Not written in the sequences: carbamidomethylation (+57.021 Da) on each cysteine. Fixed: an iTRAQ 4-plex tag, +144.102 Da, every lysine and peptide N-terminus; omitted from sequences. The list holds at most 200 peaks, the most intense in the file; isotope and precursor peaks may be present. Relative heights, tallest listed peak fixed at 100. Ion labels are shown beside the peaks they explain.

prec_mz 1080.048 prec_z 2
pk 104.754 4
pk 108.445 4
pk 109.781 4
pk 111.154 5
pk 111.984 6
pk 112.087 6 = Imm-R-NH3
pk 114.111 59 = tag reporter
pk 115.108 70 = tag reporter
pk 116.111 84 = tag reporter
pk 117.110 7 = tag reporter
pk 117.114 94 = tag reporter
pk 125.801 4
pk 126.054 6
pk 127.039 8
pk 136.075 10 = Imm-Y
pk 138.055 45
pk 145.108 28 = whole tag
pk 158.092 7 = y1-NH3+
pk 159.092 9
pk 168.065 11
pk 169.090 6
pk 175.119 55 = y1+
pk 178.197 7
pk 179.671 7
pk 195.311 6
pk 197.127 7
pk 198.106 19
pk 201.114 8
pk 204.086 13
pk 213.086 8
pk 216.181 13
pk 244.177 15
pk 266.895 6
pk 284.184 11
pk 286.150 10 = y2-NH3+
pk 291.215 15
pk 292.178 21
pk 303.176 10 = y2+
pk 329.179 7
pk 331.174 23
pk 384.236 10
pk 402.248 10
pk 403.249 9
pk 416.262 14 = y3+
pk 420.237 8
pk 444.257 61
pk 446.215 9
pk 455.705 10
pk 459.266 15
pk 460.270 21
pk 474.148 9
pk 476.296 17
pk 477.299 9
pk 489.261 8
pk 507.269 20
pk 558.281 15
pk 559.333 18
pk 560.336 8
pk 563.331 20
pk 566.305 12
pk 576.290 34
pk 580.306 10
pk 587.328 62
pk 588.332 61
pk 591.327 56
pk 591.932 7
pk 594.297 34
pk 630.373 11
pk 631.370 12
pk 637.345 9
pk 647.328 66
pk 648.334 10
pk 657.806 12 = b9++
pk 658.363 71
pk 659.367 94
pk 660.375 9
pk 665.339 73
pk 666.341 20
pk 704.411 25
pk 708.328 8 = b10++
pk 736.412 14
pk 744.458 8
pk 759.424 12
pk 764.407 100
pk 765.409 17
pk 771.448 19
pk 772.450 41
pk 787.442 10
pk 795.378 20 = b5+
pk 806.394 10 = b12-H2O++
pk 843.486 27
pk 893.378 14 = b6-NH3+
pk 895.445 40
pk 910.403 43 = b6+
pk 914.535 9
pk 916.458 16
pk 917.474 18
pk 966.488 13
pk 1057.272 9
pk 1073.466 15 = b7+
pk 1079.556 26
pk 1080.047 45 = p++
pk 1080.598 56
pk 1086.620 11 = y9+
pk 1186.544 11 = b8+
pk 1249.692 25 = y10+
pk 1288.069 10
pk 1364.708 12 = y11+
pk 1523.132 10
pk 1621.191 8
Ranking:
* RYSEDDYLQTITNIQR (0.99)
PTMs: only the fixed ones | Theoretical neutral mass: 2158.0776 Da | Bonds covered: 9 of 15 | Taxon: Mus musculus | Stretches of unproven order: R1-D5, I11-N13

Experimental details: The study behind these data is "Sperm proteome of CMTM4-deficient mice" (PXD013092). Source organism: Mus musculus. Experimental condition: material: sperm; itraq mix: Cmtm4 knockout and wild type. Proteins were proteolysed with trypsin. The peptides were measured on Q Exactive.